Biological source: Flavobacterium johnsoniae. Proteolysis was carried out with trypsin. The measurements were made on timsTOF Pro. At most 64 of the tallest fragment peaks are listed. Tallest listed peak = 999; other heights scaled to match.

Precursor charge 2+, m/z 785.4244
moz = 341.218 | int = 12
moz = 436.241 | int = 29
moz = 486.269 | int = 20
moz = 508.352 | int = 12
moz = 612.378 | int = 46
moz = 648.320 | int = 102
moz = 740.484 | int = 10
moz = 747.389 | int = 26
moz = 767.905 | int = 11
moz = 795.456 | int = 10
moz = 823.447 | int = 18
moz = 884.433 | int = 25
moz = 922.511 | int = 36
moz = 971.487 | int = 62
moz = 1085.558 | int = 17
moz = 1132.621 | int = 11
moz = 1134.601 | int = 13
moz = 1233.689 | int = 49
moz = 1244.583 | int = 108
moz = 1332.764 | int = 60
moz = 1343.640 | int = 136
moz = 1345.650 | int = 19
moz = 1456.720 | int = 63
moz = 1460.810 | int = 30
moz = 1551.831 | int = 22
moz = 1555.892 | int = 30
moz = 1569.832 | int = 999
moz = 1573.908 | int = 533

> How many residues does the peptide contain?
Length: 14 residues.

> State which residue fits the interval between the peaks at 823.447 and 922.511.
Difference 99.064, in line with valine (V) (residue mass 99.068).

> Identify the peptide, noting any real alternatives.
* ILVC(+57.02)ISHVPDTTSK, 0.99

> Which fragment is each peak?
y4 at 436.241, b4 at 486.269, y6 at 648.320, y7 at 747.389, a7 at 795.456, b7 at 823.447, y8 at 884.433, b8 at 922.511, y9 at 971.487, b10 at 1134.601, y11 at 1244.583, y12 at 1343.640, y13 at 1456.720, prec at 1569.832

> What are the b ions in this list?
b4, b7, b8 and b10.

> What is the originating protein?
Electron transfer flavoprotein subunit beta (SAMN05444388_101467, A0A1M5GM71), residues 3 to 16; number of other genes with the same peptide: 1.

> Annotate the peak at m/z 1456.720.
The peak at m/z 1456.720 is the ion y13, which here means the last 13 residues (LVCISHVPDTTSK), charge 1+.